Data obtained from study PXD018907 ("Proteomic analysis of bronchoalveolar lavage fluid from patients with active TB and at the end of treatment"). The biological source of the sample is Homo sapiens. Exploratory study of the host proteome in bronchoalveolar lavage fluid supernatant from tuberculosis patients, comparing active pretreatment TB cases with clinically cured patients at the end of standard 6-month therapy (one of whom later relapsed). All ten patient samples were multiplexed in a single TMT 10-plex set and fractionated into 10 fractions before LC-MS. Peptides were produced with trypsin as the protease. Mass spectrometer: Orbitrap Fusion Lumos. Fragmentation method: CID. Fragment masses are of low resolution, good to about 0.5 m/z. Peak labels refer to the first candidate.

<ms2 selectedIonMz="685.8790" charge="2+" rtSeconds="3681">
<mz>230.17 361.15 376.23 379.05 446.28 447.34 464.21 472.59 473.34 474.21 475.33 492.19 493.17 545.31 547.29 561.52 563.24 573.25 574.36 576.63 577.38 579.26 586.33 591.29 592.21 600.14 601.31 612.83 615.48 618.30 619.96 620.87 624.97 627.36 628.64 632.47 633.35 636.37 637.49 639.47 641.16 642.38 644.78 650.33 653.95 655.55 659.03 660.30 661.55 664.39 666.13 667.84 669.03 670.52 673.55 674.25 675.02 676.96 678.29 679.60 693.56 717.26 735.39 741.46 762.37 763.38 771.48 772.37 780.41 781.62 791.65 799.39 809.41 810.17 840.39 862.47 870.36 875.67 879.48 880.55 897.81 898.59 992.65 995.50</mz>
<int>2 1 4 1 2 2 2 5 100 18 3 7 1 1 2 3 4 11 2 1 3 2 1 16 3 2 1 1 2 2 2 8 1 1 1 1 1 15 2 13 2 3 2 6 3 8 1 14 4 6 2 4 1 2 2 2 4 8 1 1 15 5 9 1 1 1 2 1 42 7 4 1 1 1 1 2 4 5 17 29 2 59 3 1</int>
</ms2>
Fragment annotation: 376.23: y1, 473.34: y2, 492.19: b5, 493.17: b5 M+1, 573.25: b6-H2O, 574.36: b6-H2O M+1, 591.29: b6, 592.21: b6 M+1, 636.37: y3, 637.49: y3 M+1, 650.33: a7, 660.30: b7-H2O, 676.96: prec-H2O²⁺, 693.56: y4, 717.26: b8-H2O, 735.39: b8, 780.41: y5, 879.48: y6, 898.59: b9, 992.65: y7
What it could be: {"GGYTLVSGYPK[+229.1629]": "confident"}
Intensity explained: 63%
Precursor neutral mass: 1369.743 Da
Residues whose order the peaks leave open: G1-T4